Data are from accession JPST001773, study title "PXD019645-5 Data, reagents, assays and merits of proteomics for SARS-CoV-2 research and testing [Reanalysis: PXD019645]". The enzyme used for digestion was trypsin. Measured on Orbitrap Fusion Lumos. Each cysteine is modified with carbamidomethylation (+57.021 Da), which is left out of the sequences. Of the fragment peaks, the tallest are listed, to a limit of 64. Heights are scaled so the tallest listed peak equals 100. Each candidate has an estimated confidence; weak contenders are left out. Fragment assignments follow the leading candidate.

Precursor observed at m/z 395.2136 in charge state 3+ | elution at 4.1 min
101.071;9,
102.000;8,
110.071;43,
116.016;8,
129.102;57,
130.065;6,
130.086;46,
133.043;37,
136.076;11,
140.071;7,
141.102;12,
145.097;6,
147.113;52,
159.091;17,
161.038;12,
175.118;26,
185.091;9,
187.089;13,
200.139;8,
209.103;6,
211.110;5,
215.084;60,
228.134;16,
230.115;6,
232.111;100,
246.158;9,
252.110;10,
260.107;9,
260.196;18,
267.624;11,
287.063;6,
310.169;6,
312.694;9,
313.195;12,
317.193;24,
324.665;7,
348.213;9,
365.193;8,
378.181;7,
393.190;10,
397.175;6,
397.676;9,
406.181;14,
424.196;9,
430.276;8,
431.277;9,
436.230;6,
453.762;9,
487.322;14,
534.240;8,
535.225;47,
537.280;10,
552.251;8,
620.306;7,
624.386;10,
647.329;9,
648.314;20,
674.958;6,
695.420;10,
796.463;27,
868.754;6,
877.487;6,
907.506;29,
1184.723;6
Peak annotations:
147.113,y1
260.196,y2
487.322,y4
624.386,y5
312.694,y5++
695.420,y6
348.213,y6++
796.463,y7
260.107,b2
406.181,b7++
129.102,y1-H2O
130.086,y1-NH3
907.506,y8-NH3
453.762,y8-H2O++
397.175,b7-H2O++
133.043,a1
232.111,a2
200.139,internal VQ-CO
209.103,internal AH
228.134,internal VQ
230.115,internal QT
252.110,internal HN
365.193,internal HNI
424.196,internal TAHN
436.230,internal AHNI
101.071,imm. Q
110.071,imm. H
Peptide: CVQTAHNILK [high, 99%]
Formula: C50H86N16O15S | Precursor mass error: +0.9 ppm | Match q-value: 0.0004 | Measured neutral mass: 1182.619 Da